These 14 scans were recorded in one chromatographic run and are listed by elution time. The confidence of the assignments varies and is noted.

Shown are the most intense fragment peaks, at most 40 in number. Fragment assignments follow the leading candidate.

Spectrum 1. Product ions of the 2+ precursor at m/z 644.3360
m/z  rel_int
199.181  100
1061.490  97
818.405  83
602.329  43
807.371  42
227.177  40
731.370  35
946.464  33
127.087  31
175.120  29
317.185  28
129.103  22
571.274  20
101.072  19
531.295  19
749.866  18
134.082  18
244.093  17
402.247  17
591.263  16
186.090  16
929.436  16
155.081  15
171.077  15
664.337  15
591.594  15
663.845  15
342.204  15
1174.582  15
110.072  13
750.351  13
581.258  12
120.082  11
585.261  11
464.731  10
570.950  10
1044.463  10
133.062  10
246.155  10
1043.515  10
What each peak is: {"175.120": "y1", "246.155": "y2", "402.247": "y3", "531.295": "y4", "602.329": "y5", "731.370": "y6", "818.405": "y7", "946.464": "y8", "1061.490": "y9", "1174.582": "y10", "227.177": "b2", "342.204": "b3", "929.436": "y8-NH3", "464.731": "y8-H2O^2+", "1044.463": "y9-NH3", "199.181": "a2", "244.093": "internal-DQ", "101.072": "imm(Q)"}
Possible sequences:
1) ILDQSEAEK(+27.99)AR - 0.90
Bond coverage: 10 of 10; Protein: Major vault protein (MVP, Q14764); Precursor neutral mass: 1286.657 Da; Order not shown by the fragments: none

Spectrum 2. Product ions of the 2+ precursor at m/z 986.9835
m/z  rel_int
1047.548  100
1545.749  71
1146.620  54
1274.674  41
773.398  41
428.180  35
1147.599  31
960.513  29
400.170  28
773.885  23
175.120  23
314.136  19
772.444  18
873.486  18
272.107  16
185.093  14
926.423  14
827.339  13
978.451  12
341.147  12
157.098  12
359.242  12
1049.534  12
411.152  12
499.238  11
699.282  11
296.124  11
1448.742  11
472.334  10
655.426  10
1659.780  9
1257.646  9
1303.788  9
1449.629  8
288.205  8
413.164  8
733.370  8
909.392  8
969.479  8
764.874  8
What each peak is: -
Possible sequences: not identified
Precursor neutral mass: 1971.952 Da

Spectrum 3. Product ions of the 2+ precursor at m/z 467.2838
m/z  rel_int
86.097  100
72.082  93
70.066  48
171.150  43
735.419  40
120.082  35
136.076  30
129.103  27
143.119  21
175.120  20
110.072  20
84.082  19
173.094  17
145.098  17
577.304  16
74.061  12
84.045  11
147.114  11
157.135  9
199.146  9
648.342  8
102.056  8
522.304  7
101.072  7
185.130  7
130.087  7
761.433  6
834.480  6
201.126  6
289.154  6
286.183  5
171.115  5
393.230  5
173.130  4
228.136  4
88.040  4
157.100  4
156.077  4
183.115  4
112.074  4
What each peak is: {"175.120": "y1", "522.304": "y4", "735.419": "y6", "834.480": "y7", "199.146": "b2", "171.150": "a2", "173.130": "internal-SI-CO", "183.115": "internal-SI-H2O", "201.126": "internal-SI", "72.082": "imm(V)", "86.097": "imm(L/I)", "120.082": "imm(F)"}
Possible sequences:
1) VVGK(+27.99)FSIR - 0.55
Precursor neutral mass: 932.553 Da

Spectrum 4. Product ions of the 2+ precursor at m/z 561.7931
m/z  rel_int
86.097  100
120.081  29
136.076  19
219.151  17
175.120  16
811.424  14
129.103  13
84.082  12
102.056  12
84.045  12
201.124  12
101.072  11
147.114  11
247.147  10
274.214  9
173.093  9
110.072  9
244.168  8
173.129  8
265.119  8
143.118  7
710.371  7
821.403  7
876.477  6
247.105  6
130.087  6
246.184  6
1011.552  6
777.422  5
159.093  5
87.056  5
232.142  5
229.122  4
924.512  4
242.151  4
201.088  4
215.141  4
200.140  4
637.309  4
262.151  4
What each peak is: -
Possible sequences: unknown
Precursor neutral mass: 1121.572 Da

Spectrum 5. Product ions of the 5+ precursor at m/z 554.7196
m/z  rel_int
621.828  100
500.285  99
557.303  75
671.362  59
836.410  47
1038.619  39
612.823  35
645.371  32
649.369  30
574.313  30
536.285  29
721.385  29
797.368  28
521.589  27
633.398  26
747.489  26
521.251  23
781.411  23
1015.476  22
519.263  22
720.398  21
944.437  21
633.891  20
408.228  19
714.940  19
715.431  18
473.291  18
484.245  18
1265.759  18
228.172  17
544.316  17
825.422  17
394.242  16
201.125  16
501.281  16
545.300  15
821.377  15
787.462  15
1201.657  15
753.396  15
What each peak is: -
Possible sequences: no peptide assigned
Precursor neutral mass: 2768.562 Da

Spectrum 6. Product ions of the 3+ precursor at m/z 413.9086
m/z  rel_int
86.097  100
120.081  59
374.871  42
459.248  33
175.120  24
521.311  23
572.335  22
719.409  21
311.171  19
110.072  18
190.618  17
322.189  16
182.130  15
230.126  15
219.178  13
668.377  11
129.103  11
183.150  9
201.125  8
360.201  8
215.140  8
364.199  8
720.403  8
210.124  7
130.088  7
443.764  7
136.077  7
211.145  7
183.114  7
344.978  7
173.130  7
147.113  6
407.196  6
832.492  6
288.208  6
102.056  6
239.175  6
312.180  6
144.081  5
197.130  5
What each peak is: {"175.120": "y1", "322.189": "y2", "459.248": "y3", "230.126": "y3^2+", "572.335": "y4", "719.409": "y5", "360.201": "y5^2+", "832.492": "y6", "311.171": "b3", "521.311": "b5", "668.377": "b6", "210.124": "b2-H2O", "183.114": "internal-VT(-18.01)", "183.150": "internal-PL-CO", "211.145": "internal-PL", "86.097": "imm(L/I)", "110.072": "imm(H)", "120.081": "imm(F)"}
Possible sequences:
1) QVT(-18.01)PLFIHFR - 0.85
Bond coverage: 7 of 9; Protein: Aminopeptidase N (ANPEP, P15144); Precursor neutral mass: 1238.704 Da; Order not shown by the fragments: Q1-T3

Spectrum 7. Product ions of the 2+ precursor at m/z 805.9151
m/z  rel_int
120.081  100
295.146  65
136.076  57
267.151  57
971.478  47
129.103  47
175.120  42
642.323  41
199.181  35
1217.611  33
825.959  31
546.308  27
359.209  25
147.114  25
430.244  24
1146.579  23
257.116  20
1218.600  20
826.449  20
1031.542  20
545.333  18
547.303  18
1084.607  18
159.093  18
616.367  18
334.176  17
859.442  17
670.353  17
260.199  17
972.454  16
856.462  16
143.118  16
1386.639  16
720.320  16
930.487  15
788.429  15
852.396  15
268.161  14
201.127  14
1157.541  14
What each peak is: {"147.114": "y1", "545.333": "y5", "616.367": "y6", "859.442": "y8", "930.487": "y9", "1031.542": "y10", "1146.579": "y11", "1217.611": "y12", "295.146": "b2", "129.103": "y1-H2O", "201.127": "y2-NH3", "267.151": "a2", "120.081": "imm(F)"}
Possible sequences:
1) FFVADTANEALE(+14.02)AAK - 0.85
Bond coverage: 9 of 14; Protein: Succinate--CoA ligase [GDP-forming] subunit beta, mitochondrial (SUCLG2, Q96I99); Precursor neutral mass: 1609.816 Da; Order not shown by the fragments: N8-E9, L11-A14

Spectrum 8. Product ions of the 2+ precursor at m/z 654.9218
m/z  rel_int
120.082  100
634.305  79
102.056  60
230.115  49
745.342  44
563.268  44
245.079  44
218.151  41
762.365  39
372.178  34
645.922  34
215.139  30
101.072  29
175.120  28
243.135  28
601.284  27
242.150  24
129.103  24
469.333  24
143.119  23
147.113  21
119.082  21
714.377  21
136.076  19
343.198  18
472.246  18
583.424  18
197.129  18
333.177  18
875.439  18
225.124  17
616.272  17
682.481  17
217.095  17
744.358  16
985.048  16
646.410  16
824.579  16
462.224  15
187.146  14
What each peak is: {"175.120": "y1", "824.579": "y7", "469.333": "y8^2+", "243.135": "b2", "372.178": "b3", "225.124": "b2-H2O", "102.056": "a1", "215.139": "a2", "646.410": "precursor-NH3^2+"}
Possible sequences:
1) ELELK(+14.02)VPLVVR - 0.35
Precursor neutral mass: 1307.829 Da

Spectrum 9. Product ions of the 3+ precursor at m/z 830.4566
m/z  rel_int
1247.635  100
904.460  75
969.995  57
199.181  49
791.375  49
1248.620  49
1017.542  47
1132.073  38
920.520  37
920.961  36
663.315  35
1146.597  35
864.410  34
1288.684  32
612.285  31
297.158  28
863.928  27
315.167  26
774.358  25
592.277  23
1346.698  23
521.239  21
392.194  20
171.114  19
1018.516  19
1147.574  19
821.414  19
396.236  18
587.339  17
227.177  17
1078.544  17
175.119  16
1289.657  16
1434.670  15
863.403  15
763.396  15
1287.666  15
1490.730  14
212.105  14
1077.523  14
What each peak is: {"763.396": "y12^2+", "863.928": "y14^2+", "969.995": "y16^2+", "1132.073": "y20^2+", "227.177": "b2", "1017.542": "y17-H2O^2+", "199.181": "a2", "212.105": "internal-GPG", "297.158": "internal-LSN-H2O", "315.167": "internal-LSN"}
Possible sequences:
1) IIGPGIVLSNPDRPC(+57.02)HQIDLFK - 0.40
Precursor neutral mass: 2488.348 Da

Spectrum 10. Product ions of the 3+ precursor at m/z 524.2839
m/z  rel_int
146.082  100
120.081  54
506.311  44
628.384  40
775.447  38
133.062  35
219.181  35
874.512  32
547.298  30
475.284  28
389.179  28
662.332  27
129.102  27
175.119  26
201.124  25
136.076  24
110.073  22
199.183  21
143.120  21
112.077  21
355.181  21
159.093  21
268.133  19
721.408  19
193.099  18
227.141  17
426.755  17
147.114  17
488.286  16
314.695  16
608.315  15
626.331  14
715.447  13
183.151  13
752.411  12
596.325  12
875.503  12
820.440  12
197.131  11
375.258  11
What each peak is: {"175.119": "y1", "547.298": "y4", "662.332": "y5", "608.315": "b6-H2O", "143.120": "a1", "159.093": "imm(W)"}
Possible sequences:
1) (+57.02)-LPAAESLAVDWVSR - 0.30
Precursor neutral mass: 1569.830 Da

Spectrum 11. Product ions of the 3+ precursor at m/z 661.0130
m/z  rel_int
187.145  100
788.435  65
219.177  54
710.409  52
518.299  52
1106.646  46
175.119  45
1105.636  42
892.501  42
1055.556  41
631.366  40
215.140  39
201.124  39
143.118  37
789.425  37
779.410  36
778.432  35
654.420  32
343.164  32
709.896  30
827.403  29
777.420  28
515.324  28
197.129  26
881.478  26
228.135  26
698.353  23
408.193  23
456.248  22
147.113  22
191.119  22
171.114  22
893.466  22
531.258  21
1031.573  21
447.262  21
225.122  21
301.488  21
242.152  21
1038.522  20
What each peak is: {"147.113": "y1", "447.262": "y5", "518.299": "y6", "631.366": "y7", "778.432": "y8", "892.501": "y9", "1055.556": "y10", "228.135": "b2", "343.164": "b3", "456.248": "b4", "698.353": "b6", "827.403": "b7", "201.124": "y2-NH3", "1038.522": "y10-NH3"}
Possible sequences:
1) AK(+27.99)DINQEVYNFLATAGAK - 0.45
2) (+27.99)-AKDINQEVYNFLATAGAK - 0.40
Same sequence; the site is what is uncertain.
Protein: Aconitate hydratase, mitochondrial (ACO2, Q99798); Precursor neutral mass: 1980.017 Da

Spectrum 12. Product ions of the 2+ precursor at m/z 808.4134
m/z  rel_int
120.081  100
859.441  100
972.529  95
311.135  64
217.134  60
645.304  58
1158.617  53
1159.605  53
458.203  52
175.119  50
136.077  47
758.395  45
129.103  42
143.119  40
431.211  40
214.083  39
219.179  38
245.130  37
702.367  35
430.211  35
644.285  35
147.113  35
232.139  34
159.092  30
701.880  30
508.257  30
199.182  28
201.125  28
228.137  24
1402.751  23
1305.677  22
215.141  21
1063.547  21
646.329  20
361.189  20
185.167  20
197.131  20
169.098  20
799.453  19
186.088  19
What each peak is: {"175.119": "y1", "232.139": "y2", "361.189": "y3", "508.257": "y4", "645.304": "y5", "758.395": "y6", "859.441": "y7", "972.529": "y8", "1158.617": "y9", "1305.677": "y10", "1402.751": "y11", "701.880": "y11^2+", "214.083": "b2", "311.135": "b3", "458.203": "b4", "644.285": "b5", "186.088": "a2", "430.211": "a4", "197.131": "internal-LT-H2O", "215.141": "internal-LT", "217.134": "internal-PF-CO", "245.130": "internal-PF", "431.211": "internal-PFW", "120.081": "imm(F)", "159.092": "imm(W)"}
Possible sequences:
1) (+27.99)-GQPFWLTLHFEGR - 0.90
Bond coverage: 11 of 12; Protein: Protein-glutamine gamma-glutamyltransferase 2 (TGM2, P21980); Precursor neutral mass: 1614.812 Da; Order not shown by the fragments: G1-Q2

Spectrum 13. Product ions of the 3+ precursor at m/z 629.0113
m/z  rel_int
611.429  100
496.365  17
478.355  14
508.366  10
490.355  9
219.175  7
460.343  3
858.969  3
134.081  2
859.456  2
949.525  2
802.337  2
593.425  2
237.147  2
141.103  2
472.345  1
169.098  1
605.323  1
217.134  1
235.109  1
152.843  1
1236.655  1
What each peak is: -
Possible sequences: none found
Precursor neutral mass: 1884.012 Da

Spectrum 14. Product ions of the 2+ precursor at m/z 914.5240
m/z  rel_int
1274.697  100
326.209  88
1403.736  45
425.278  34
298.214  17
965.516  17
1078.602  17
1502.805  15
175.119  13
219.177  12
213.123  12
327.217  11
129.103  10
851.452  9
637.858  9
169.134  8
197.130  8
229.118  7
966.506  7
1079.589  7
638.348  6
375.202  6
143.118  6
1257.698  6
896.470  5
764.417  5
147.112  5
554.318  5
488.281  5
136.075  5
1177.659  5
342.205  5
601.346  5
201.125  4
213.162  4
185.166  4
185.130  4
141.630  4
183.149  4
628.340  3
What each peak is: {"175.119": "y1", "375.202": "y3", "488.281": "y4", "764.417": "y6", "851.452": "y7", "965.516": "y8", "1078.602": "y9", "1177.659": "y10", "1274.697": "y11", "637.858": "y11^2+", "1403.736": "y12", "1502.805": "y13", "213.123": "b2", "326.209": "b3", "425.278": "b4", "554.318": "b5", "1257.698": "y11-NH3", "185.130": "a2", "298.214": "a3", "169.134": "internal-PV-CO", "197.130": "internal-PV", "201.125": "internal-VE-CO", "229.118": "internal-VE", "342.205": "internal-LVE", "136.075": "imm(Y)"}
Possible sequences:
1) (+27.99)-ALLVEPVINSYLLAER - 0.85
Bond coverage: 12 of 15; Protein: Protein-glutamine gamma-glutamyltransferase 2 (TGM2, P21980); Precursor neutral mass: 1827.033 Da; Order not shown by the fragments: A1-L2, Y11-L12, A14-E15

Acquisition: Origin (species): Homo sapiens. Experimental condition: material: kidney biopsy, formalin-fixed paraffin-embedded; clinical group: focal segmental glomerulosclerosis (children). Cleaved with trypsin. Fragment spectra were generated by HCD and measured on Q Exactive HF.